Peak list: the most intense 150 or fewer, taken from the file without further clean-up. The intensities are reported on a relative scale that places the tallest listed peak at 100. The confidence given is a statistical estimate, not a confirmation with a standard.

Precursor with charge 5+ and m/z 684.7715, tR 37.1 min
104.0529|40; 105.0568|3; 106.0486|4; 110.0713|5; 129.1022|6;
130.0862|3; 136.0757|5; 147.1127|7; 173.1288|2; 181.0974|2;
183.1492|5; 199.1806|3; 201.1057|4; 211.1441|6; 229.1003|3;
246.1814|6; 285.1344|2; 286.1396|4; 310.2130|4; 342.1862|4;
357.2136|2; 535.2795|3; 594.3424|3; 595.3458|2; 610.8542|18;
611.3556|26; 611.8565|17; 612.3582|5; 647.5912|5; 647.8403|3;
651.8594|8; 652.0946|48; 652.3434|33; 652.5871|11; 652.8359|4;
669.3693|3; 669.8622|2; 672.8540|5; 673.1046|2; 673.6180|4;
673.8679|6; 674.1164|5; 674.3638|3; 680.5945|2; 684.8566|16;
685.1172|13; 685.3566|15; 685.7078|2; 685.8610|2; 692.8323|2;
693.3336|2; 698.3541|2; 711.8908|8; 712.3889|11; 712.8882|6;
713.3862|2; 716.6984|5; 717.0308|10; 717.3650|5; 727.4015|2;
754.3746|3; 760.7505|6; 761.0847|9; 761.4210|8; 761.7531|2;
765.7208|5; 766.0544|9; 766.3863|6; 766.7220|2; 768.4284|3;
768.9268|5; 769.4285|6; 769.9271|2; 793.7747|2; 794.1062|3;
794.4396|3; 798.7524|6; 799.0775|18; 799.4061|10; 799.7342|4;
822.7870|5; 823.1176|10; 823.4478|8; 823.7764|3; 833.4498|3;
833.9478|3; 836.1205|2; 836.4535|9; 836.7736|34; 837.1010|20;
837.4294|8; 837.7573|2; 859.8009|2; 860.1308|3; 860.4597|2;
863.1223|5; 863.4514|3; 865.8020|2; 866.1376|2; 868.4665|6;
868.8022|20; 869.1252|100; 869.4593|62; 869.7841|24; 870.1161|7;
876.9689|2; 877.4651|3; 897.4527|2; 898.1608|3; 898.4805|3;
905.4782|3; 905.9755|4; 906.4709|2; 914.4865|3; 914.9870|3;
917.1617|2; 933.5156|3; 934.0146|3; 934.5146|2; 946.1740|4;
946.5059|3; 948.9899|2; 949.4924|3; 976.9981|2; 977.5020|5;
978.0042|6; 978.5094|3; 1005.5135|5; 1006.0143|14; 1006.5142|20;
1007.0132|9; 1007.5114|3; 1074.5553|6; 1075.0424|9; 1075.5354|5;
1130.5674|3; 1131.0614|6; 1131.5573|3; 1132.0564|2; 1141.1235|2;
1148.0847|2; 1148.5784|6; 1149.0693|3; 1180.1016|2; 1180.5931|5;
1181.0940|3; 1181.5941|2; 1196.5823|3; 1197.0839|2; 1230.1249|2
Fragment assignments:
712.3889,y12^2+ isotope
823.1176,y22^3+ isotope
761.0847,y20^3+ isotope
711.8908,y12^2+
761.4210,y20^3+ 2nd isotope
823.4478,y22^3+ 2nd isotope
147.1127,y1
129.1022,y1-H2O
712.8882,y12^2+ 2nd isotope
760.7505,y20^3+
822.7870,y22^3+
136.0757,immonium Y
286.1396,b3
823.7764,y22^3+ 3rd isotope
794.1062,y21^3+ isotope
933.5156,y16^2+
130.0862,y1-NH3
934.0146,y16^2+ isotope
794.4396,y21^3+ 2nd isotope
793.7747,y21^3+
934.5146,y16^2+ 2nd isotope
761.7531,y20^3+ 3rd isotope
713.3862,y12^2+ 3rd isotope
Candidate: LGDVSLSGPQSVTEALSEKVPGDRITAVFYRK
Confidence: 0.60
Observed mass: 3418.821 Da

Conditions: Sample source (organism): Akkermansia muciniphila ATCC BAA-835. Conditions of this sample: strain: MucT (ATCC BAA-835); material: cells; medium: basal medium; treatment: vehicle control; time: 12 h. The digestion used trypsin. Instrument: Orbitrap Exploris 480; fragmentation: HCD.